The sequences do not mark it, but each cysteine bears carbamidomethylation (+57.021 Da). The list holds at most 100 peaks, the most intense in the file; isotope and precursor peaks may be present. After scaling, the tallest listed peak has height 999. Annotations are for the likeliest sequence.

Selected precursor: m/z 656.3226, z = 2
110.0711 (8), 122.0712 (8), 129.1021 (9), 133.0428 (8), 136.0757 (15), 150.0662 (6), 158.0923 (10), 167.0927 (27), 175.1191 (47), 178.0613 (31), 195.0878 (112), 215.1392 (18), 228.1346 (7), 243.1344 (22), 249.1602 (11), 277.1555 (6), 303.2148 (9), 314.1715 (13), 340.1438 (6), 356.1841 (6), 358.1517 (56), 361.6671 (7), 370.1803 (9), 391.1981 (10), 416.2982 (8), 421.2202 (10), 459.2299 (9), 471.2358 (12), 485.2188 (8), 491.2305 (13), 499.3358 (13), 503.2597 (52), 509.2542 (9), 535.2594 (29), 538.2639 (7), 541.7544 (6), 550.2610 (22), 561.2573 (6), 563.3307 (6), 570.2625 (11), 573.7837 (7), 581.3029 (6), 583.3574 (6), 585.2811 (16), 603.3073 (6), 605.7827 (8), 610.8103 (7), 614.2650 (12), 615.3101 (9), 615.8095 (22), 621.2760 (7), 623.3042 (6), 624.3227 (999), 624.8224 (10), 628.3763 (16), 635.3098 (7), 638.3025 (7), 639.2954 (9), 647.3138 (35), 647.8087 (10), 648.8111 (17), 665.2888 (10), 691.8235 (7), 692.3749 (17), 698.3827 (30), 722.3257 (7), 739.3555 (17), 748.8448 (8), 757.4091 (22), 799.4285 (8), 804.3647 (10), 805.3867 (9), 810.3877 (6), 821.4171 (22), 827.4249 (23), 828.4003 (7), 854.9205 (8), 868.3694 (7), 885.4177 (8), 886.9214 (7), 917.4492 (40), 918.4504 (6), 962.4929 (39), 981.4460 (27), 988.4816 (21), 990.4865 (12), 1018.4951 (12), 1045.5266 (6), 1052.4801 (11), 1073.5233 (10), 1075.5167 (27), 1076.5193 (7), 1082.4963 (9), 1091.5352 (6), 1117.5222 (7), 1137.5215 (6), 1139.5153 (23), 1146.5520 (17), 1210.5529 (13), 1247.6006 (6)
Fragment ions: 175.1191 -> y1 +R, 485.2188 -> y3 +YM[Oxidation], 614.2650 -> y4 +E, 535.2594 -> y8 2+, 243.1344 -> b2 +LE, 314.1715 -> b3 +A, 583.3574 -> b5 +LR, 698.3827 -> b6 +D, 827.4249 -> b7 +E, 990.4865 -> b8 +Y, 1137.5215 -> b9 +M[Oxidation], 158.0923 -> y1-NH3, 421.2202 -> y3-CH4SO, 550.2610 -> y4-CH4SO, 665.2888 -> y5-CH4SO, 868.3694 -> y6-NH3, 981.4460 -> y7-NH3, 491.2305 -> y7-NH3 2+, 1052.4801 -> y8-NH3, 503.2597 -> y8-CH4SO 2+, 1073.5233 -> b9-CH4SO, 215.1392 -> a2, 799.4285 -> a7, 962.4929 -> a8, 624.3227 -> p-CH4SO 2+, 647.3138 -> p-H2O 2+, 136.0757 -> imm(Y), 624.8224 -> p-CH4SO 2+ isotope
Top candidate: LEALRDEYM[Oxidation]R
Confidence in the match: 99%
Elemental formula: C55H90N16O19S | Protein: Inactive ATP-dependent zinc metalloprotease FTSHI 4 (KIW84_051984, A0A9D4WMH4) | Neutral mass: 1310.631 Da
Likely interfering peptide: GHYLNATAGTCEEM[Oxidation]LKR/3 at m/z 656.31, with 195.0878 -> b2, 303.2148 -> y2, 358.1517 -> b3, 416.2982 -> y3, 471.2358 -> b4, 563.3307 -> y4, 585.2811 -> b5, 692.3749 -> y5, 821.4171 -> y6, 828.4003 -> b8, 885.4177 -> b9, 1082.4963 -> y8, 1139.5153 -> y9, 1210.5529 -> y10

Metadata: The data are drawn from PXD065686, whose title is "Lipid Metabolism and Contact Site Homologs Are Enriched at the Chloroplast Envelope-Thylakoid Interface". The origin of the sample is Lathyrus oleraceus. Recorded for this sample: material: chloroplast membrane fraction; extract: sucrose gradient membrane fraction, in-gel tryptic digest. The protease here was trypsin. Instrument used: Orbitrap Eclipse.